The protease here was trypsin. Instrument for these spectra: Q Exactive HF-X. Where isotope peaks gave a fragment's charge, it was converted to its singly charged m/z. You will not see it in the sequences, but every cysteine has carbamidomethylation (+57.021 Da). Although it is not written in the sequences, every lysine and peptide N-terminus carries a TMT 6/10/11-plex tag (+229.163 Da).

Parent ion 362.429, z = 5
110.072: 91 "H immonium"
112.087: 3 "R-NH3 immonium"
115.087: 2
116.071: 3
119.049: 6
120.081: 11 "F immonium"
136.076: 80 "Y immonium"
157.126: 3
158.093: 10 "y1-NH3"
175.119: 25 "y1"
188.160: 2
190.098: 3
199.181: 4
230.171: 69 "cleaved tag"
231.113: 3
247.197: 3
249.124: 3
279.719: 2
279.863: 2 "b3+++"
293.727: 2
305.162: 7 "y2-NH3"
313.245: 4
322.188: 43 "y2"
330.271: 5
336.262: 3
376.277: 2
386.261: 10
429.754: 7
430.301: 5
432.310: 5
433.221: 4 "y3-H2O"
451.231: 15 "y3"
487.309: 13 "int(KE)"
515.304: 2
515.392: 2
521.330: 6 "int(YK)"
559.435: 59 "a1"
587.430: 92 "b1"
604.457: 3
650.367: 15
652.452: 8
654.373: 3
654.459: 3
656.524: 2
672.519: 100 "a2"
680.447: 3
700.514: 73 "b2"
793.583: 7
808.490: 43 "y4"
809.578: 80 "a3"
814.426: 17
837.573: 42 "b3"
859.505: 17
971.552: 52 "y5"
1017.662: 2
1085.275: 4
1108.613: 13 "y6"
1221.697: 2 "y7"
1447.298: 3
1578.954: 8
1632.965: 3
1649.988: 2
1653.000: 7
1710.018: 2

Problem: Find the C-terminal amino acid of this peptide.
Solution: Arginine, written R.

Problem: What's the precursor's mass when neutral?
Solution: 1807.109 Da, the result of (m/z minus 1.00728) times 5.

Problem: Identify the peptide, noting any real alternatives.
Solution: KLHYKEFR (prob. 99%)

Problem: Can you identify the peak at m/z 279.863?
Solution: The peak at m/z 279.863 belongs to b3+++, i.e. the first 3 residues (KLH), charge 3+.

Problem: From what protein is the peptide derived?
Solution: Calcium uptake protein 2, mitochondrial (MICU2, Q8IYU8), residues 246 to 253.

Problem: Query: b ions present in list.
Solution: b1, b2 and b3.

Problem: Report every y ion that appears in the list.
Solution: y1, y2, y3, y4, y5, y6 and y7.